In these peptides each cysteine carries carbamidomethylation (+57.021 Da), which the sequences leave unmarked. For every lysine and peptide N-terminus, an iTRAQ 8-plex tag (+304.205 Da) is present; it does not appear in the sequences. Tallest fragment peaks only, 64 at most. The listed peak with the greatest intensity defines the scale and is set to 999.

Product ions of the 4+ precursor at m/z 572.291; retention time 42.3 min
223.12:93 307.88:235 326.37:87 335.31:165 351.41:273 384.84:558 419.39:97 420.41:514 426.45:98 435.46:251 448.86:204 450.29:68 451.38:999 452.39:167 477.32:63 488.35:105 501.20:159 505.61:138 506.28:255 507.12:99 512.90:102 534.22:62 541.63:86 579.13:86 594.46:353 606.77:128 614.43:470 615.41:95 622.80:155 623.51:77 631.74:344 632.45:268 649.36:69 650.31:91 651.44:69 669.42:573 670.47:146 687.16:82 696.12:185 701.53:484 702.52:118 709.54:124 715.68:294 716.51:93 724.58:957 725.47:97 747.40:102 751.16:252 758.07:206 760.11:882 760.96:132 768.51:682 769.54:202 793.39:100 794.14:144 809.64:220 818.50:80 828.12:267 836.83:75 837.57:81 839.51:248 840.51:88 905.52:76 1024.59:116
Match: NSYVAGQYDDPASYK, very high, 99%
Mods: only the fixed ones
Cleavages seen: 13 of 14
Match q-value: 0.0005
From protein: Glucose-6-phosphate 1-dehydrogenase (G6pdx, P05370)
What each peak is:
223.12 93 ?
307.88 235 y2 2+
326.37 87 ?
335.31 165 ?
351.41 273 y3 2+
384.84 558 b4 2+
419.39 97 b1
420.41 514 b5 2+
426.45 98 ?
435.46 251 y5 2+
448.86 204 ?
450.29 68 ?
451.38 999 y1
452.39 167 y1 isotope
477.32 63 ?
488.35 105 b2-H2O
501.20 159 ?
505.61 138 ?
506.28 255 b2
507.12 99 b2 isotope
512.90 102 b7 2+
534.22 62 ?
541.63 86 ?
579.13 86 ?
594.46 353 b8 2+
606.77 128 ?
614.43 470 y2
615.41 95 y2 isotope
622.80 155 ?
623.51 77 ?
631.74 344 y8 2+
632.45 268 ?
649.36 69 ?
650.31 91 ?
651.44 69 ?
669.42 573 b3
670.47 146 b3 isotope
687.16 82 ?
696.12 185 y9 2+
701.53 484 y3
702.52 118 y3 isotope
709.54 124 b10 2+
715.68 294 ?
716.51 93 ?
724.58 957 y10 2+
725.47 97 ?
747.40 102 ?
751.16 252 ?
758.07 206 b11 2+
760.11 882 y11 2+
760.96 132 ?
768.51 682 b4
769.54 202 b4 isotope
793.39 100 b12 2+
794.14 144 ?
809.64 220 y12 2+
818.50 80 ?
828.12 267 b13-H2O 2+
836.83 75 b13 2+
837.57 81 ?
839.51 248 b5
840.51 88 b5 isotope
905.52 76 ?
1024.59 116 b7

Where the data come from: Sample species: Rattus rattus. Proteins digested, iTRAQ 8-plex labelled, pooled, fractionated by liquid chromatography (fractions each run separately), analysed by LC-MS/MS on LTQ Orbitrap Velos. The sample: material: INS-1E insulinoma cells; strain: INS-1E. Digestion: trypsin. Note that the data were acquired on LTQ Orbitrap Velos with CID fragmentation. Fragment m/z values are accurate only to about 0.5.